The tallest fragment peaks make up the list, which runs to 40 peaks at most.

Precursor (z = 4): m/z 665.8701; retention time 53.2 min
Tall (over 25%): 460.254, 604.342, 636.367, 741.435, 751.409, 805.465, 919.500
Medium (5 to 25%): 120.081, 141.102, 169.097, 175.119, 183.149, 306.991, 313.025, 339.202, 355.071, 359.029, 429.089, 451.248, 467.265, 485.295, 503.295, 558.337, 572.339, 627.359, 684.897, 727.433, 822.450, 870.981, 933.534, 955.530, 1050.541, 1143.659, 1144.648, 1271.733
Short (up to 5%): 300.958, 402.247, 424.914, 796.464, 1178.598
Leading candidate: KPVFQPVHPIQPIQMPAFTTVQR at M+1
Confidence in the match: probable, 90%
Mods: none | Elemental formula: C124H195N33O30S | Calculated mass: 2658.4468 Da | Explained intensity: 83% | Cleavages seen: 14 of 22 | Source protein: CCR4-NOT transcription complex subunit 10 (CNOT10, Q9H9A5) | Location: 721-743 | Organism: Homo sapiens | Neutral mass: 2659.451 Da (M+1 peak) | Stretches of unproven order: K1-V7, P9-I10, V21-Q22
Ions assigned:
  175.119 y1
  402.247 y3
  503.295 y4
  604.342 y5
  751.409 y6
  822.450 y7
  919.500 y8
  460.254 y8++
  1050.541 y9
  1178.598 y10
  796.464 b7
  933.534 b8
  467.265 b8++
  1143.659 b10
  572.339 b10++
  1271.733 b11
  636.367 b11++
  684.897 b12++
  741.435 b13++
  805.465 b14++
  870.981 b15++
  451.248 y8-H2O++
  627.359 b11-H2O++
  141.102 int PA-CO
  169.097 int PA
  339.202 int PIQ
  120.081 Imm-F

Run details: Species: Homo sapiens. Cleaved with trypsin. Fragment ions were generated by HCD.